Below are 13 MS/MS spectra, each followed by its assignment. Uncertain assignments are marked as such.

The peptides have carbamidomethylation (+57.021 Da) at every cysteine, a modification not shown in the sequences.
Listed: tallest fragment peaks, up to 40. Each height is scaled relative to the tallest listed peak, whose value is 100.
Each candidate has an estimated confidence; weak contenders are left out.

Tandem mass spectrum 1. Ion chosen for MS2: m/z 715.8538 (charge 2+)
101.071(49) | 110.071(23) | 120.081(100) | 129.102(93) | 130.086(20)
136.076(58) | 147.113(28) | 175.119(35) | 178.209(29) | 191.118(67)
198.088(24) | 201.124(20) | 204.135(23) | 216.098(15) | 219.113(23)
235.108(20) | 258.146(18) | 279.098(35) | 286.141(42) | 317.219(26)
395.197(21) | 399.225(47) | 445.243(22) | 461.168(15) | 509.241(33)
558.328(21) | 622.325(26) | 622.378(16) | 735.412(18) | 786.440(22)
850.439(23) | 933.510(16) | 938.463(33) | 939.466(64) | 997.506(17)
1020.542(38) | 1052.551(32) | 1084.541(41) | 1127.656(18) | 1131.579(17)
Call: AFQSFDILNTM(+15.99)K
Match probability: 99%
Precursor mass error: +1.3 ppm | Share of listed intensity explained: 53%
Peak assignments: 120.08 is F immonium; 129.10 is y1-18; 191.12 is a2; 101.07 is Q immonium; 1084.54 is y9; 1020.54 is y9-64; 509.24 is y4; 147.11 is y1; 622.33 is y5; 850.44 is y7; 219.11 is b2; 445.24 is y4-64; 786.44 is y7-64; 395.20 is y3; 558.33 is y5-64; 130.09 is y1-17; 735.41 is y6; 997.51 is y8; 933.51 is y8-64

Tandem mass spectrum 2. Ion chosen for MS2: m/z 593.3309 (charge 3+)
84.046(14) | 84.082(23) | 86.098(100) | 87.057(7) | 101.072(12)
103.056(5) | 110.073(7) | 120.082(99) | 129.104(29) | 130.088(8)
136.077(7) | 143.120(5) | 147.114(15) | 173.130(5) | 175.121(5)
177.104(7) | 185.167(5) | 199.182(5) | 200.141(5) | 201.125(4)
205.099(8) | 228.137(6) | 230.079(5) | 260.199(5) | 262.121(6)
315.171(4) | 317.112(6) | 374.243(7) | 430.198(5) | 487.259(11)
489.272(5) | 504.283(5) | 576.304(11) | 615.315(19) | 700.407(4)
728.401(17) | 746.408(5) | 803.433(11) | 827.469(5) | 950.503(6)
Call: KGN(+0.98)SVQIVFGGLSDNIK as its M+1 isotope
Match probability: 95%
Share of listed intensity explained: 91%
Peak assignments: 86.10 is L/I immonium; 120.08 is F immonium; 129.10 is y1-18; 84.08 is K-17 immonium; 615.32 is b6; 728.40 is b7; 147.11 is y1; 84.05 is Q-17 immonium; 101.07 is Q immonium; 576.30 is y5; 487.26 is b5; 803.43 is y8; 130.09 is y1-17; 205.10 is internal FG; 177.10 is internal FG-28; 374.24 is y3; 87.06 is N immonium; 317.11 is internal SDN; 950.50 is y9; 228.14 is internal VQ; 262.12 is internal FGG; 260.20 is y2; 200.14 is internal VQ-28; 827.47 is b8; 430.20 is internal N(+0.98)SVQ; 489.27 is y4; 746.41 is y7; 173.13 is internal LS-28; 230.08 is internal DN; 201.13 is internal LS; 700.41 is a7; 315.17 is internal SVQ

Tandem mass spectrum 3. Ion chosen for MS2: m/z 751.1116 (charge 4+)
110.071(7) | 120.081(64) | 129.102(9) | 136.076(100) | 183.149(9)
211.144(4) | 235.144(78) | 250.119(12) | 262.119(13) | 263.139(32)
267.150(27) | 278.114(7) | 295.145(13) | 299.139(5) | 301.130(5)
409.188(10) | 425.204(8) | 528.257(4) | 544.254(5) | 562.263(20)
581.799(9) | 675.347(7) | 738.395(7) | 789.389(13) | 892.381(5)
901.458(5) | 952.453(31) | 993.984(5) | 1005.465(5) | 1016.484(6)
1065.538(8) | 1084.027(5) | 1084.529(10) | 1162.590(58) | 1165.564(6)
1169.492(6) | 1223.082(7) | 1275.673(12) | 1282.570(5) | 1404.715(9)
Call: YVFFNYYQDNNKELPIYNLHYDK as its M+1 isotope
Match probability: 85%
Share of listed intensity explained: 94%
Peak assignments: 136.08 is Y immonium; 235.14 is a2; 120.08 is F immonium; 1162.59 is y9; 263.14 is b2; 952.45 is y7; 267.15 is internal FF-28; 562.26 is y4; 789.39 is y6; 262.12 is internal FN; 295.15 is internal FF; 250.12 is internal NY-28; 1275.67 is y10; 409.19 is internal FFN; 1084.53 is y17^2+i; 1404.72 is y11; 581.80 is y9^2; 129.10 is y1-18; 183.15 is internal LP-28; 425.20 is y3; 1065.54 is y8; 738.40 is internal PIYNLH; 278.11 is internal NY; 110.07 is H immonium; 675.35 is y5; 1016.48 is b16-17^2; 1165.56 is y18^2; 993.98 is y16-17^2; 1084.03 is y17^2; 544.25 is y4-18; 301.13 is internal HY; 211.14 is internal LP; 528.26 is internal YNLH

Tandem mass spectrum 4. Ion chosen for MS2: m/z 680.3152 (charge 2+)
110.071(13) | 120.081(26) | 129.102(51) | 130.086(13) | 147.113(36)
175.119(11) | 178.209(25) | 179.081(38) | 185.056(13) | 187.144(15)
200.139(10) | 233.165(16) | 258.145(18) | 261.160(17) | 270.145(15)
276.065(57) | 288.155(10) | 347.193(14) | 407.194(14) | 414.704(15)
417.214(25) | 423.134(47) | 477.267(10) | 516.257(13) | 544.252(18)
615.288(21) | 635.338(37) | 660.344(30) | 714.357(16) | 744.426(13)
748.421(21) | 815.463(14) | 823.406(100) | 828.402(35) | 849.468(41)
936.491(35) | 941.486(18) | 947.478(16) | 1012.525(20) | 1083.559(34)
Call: CDFIYNNSGIR as its M+1 isotope
Match probability: 99%
Share of listed intensity explained: 36%
Peak assignments: 823.41 is y7; 276.07 is b2; 423.13 is b3; 936.49 is y8; 1083.56 is y9; 660.34 is y6; 120.08 is F immonium; 258.15 is internal SGI; 175.12 is y1

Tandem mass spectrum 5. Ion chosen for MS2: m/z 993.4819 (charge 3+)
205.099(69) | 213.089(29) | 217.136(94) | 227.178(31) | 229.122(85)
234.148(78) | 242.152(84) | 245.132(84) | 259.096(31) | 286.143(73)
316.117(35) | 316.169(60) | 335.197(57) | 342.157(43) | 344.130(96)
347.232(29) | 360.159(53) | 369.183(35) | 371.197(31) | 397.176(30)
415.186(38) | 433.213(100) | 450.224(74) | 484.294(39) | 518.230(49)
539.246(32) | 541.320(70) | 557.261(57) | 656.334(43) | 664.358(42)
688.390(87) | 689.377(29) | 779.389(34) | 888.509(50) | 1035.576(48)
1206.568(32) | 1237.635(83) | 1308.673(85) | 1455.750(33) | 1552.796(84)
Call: none found

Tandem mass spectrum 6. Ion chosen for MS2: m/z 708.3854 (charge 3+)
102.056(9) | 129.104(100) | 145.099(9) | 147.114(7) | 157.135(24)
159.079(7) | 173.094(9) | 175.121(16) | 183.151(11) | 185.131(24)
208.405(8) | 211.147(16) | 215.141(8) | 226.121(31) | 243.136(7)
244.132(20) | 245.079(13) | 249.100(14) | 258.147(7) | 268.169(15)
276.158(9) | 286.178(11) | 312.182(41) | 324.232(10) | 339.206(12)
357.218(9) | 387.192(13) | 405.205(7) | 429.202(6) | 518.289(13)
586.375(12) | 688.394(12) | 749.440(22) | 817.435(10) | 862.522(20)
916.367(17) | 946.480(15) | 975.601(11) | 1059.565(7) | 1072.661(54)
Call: no peptide assigned

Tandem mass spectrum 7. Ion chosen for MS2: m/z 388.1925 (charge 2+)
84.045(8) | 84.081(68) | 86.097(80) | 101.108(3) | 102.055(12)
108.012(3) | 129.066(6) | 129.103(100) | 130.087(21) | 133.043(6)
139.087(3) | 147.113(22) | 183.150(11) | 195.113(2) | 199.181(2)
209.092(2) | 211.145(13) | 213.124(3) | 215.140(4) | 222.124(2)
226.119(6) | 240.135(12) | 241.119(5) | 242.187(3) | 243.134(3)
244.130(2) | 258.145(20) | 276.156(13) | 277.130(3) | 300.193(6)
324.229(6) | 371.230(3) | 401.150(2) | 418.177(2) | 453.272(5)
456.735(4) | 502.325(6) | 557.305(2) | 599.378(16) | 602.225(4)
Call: unknown

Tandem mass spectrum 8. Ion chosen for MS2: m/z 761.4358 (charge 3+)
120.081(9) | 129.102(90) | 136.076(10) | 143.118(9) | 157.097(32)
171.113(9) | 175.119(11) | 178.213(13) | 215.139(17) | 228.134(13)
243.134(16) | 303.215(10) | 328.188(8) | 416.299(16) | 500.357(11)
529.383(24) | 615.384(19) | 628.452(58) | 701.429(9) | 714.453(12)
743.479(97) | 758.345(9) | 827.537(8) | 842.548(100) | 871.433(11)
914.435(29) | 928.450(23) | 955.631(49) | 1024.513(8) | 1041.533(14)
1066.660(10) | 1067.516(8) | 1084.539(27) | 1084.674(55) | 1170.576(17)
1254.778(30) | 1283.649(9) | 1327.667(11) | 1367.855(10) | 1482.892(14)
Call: none found

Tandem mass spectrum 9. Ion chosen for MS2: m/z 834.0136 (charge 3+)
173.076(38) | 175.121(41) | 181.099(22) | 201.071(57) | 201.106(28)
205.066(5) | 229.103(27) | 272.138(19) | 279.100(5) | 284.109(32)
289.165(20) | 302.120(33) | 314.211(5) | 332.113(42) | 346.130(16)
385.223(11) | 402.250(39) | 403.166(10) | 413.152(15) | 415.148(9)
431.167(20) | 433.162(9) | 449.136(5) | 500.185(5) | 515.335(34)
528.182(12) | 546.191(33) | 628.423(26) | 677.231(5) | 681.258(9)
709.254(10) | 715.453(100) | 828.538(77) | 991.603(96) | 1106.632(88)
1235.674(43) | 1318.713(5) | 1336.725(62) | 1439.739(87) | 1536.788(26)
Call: PES(+79.97)ERM(+15.99)PCT(+79.97)EDYLSLILNR as its M+1 isotope
Match probability: 99%
Share of listed intensity explained: 50%
Peak assignments: 715.45 is y6; 991.60 is y8; 1106.63 is y9; 828.54 is y7; 1235.67 is y10; 175.12 is y1; 402.25 is y3; 515.34 is y4; 628.42 is y5; 289.17 is y2; 272.14 is y2-17; 385.22 is y3-17; 1318.71 is y11-98; 279.10 is internal DY; 314.21 is internal LSL

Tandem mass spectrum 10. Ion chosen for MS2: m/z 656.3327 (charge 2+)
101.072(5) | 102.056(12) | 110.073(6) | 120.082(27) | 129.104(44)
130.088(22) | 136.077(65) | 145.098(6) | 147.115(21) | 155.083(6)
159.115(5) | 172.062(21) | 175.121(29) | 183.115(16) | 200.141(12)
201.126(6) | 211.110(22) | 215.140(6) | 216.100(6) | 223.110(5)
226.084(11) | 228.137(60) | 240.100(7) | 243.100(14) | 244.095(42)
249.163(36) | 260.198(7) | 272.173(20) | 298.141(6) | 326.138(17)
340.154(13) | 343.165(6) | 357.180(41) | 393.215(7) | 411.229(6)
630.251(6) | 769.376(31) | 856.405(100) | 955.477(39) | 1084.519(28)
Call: not identified

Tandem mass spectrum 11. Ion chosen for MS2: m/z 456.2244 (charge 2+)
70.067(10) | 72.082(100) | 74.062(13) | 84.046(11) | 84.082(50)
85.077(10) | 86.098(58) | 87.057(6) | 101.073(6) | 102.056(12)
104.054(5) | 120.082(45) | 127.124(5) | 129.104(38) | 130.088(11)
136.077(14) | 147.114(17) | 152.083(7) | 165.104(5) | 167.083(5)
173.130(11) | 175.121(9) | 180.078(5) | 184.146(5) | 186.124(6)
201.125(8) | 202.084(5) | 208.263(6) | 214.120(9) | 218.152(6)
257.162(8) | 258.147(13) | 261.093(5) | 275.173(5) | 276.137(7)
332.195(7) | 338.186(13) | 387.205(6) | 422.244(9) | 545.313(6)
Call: no peptide assigned

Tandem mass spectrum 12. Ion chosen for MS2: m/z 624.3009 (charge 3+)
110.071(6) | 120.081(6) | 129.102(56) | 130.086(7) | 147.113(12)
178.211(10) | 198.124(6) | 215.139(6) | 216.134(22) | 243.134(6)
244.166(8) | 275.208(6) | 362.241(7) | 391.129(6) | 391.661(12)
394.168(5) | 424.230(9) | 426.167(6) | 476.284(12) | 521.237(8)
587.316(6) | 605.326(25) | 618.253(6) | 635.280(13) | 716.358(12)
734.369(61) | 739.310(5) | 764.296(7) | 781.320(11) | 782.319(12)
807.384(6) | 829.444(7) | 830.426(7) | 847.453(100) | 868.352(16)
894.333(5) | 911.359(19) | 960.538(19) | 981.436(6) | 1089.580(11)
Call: (+42.01)-SKFDN(+0.98)M(+15.99)EILEENSKK
Match probability: 85%
Alternatives: (+42.01)-SKFDNM(+15.99)EILEENSKK as its M+1 isotope [5%]
Precursor mass error: +7.6 ppm | Share of listed intensity explained: 72%
Peak assignments for the leading candidate: 847.45 is y7; 734.37 is y6; 129.10 is y1-18; 605.33 is y5; 216.13 is internal SK; 960.54 is y8; 476.28 is y4; 716.36 is y6-18; 147.11 is y1; 1089.58 is y9; 424.23 is y7^2; 829.44 is y7-18; 130.09 is y1-17; 362.24 is y3; 764.30 is b6-18; 830.43 is y7-17; 120.08 is F immonium; 215.14 is internal EI-28; 587.32 is y5-18; 243.13 is internal EI; 198.12 is internal SK-18; 275.21 is y2

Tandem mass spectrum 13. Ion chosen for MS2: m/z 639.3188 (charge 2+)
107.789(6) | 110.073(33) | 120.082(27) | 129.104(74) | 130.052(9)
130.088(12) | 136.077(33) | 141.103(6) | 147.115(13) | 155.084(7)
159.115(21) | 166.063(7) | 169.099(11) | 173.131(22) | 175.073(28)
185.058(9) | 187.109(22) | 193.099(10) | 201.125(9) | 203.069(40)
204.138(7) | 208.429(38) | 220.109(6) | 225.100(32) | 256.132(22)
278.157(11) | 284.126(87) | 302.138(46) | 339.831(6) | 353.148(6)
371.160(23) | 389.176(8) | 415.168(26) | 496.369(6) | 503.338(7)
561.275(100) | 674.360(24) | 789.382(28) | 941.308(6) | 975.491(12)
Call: N(+0.98)SVSVDLPGEMK as its M+1 isotope
Match probability: 99%
Share of listed intensity explained: 67%
Peak assignments: 561.28 is y5; 284.13 is b3-18; 129.10 is y1-18; 302.14 is b3; 203.07 is b2; 175.07 is a2; 789.38 is y7; 415.17 is internal PGEM; 674.36 is y6; 371.16 is b4-18; 187.11 is internal SV; 159.12 is internal SV-28; 147.12 is y1; 975.49 is y9; 130.09 is y1-17; 278.16 is y2; 169.10 is internal SV-18; 185.06 is b2-18; 389.18 is b4; 155.08 is internal PG

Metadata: Organism of origin: Borreliella burgdorferi.